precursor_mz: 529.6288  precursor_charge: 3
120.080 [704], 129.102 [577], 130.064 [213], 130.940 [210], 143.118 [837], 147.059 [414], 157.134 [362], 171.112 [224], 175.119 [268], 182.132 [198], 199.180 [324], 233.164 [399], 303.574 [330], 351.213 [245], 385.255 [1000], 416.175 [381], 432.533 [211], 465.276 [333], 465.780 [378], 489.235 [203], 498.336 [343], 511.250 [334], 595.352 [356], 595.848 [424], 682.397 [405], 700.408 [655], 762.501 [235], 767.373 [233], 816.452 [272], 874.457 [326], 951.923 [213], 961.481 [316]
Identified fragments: {"157.134": "a2", "175.119": "y1", "385.255": "y3", "498.336": "y4", "700.408": "y5", "874.457": "y6", "961.481": "y7"}
Top hit: LAGVTALSC[Propionamide]W[Oxidation]LPLR
Conf.: 40%
Could also be: something else 60%

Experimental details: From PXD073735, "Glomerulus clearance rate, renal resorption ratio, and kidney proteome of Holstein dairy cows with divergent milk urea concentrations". Sample: Bos taurus. Sample conditions: strain: German Holstein; material: kidney cortex and medulla; medium: total mixed ration, 15% crude protein. The peptides come from proteins digested with trypsin. MS/MS acquired on Q Exactive HF.